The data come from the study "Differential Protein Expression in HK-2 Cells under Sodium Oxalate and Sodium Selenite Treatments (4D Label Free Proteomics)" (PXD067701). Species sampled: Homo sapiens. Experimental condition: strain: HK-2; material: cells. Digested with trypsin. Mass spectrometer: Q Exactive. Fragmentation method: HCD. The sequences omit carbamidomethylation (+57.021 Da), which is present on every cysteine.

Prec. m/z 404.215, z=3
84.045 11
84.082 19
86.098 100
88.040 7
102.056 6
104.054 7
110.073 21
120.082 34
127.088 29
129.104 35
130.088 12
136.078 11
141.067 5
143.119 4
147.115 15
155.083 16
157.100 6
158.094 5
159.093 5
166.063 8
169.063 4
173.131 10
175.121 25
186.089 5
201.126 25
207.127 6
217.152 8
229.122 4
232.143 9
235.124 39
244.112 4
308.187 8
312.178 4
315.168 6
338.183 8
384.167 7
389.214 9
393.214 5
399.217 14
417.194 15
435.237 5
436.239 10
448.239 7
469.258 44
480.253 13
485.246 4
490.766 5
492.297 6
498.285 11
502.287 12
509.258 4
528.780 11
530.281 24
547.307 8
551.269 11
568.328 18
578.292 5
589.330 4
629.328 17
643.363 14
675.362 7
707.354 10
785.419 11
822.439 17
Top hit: GPPHFQVICR
Match confidence: very strong
Could also be: none
Chemical formula: C54H83N17O13S
Monoisotopic mass: 1209.6077 Da
Intensity explained: 39%
Cleavages seen: 7 of 9
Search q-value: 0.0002
Protein's organism: Homo sapiens
Cleavage: one end was not made by the enzyme
Order not fixed by the main ion series: G1-P2, I8-C9
Annotated peaks: [(84.045, "immonium Q-NH3"), (86.098, "immonium L/I"), (110.073, "immonium H"), (120.082, "immonium F"), (127.088, "a2"), (155.083, "b2"), (158.094, "y1-NH3"), (175.121, "y1"), (448.239, "y3"), (480.253, "y7²⁺"), (528.780, "y8²⁺"), (530.281, "y4-NH3"), (547.307, "y4"), (675.362, "y5"), (822.439, "y6")]